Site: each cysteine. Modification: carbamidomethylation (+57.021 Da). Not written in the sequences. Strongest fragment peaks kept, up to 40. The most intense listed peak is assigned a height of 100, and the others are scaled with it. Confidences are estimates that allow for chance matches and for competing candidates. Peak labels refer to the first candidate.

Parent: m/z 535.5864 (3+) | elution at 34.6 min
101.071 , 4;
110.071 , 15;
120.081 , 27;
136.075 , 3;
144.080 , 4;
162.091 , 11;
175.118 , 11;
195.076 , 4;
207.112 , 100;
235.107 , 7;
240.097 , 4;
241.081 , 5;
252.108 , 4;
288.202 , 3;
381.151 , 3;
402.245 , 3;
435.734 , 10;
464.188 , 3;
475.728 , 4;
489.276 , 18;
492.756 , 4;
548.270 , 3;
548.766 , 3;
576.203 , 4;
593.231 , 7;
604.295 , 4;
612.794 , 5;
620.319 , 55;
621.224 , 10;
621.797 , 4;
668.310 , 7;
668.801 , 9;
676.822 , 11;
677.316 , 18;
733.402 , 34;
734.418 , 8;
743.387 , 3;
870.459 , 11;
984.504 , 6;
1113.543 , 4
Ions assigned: y1 +R = 175.118, y2 +L = 288.202, y3 +N = 402.245, y4 +S = 489.276, y5 +M = 620.319, y6 +I = 733.402, y7 +H = 870.459, y7 2+ = 435.734, y8 +N = 984.504, y8 2+ = 492.756, y9 +E = 1113.543, y10 2+ +E = 621.797, b2 +SF = 235.107, y9-H2O 2+ = 548.270, y9-NH3 2+ = 548.766, y10-H2O 2+ = 612.794, y11-H2O 2+ = 676.822, y11-NH3 2+ = 677.316, a2 = 207.112, int(NH) = 252.108, int(ENH) = 381.151, Q immonium = 101.071, H immonium = 110.071, F immonium = 120.081
Hits:
1) SFQEENHIMSNLR (confidence 99%)
Modifications: none; Chemical formula: C67H105N21O23S; Share of listed intensity explained: 80%; Cleavages seen: 11 of 12; Stretches of unproven order: S1-F2

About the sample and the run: Recorded for this sample: run type: standard. Fragmentation was carried out by HCD. The peptides are synthetic standards.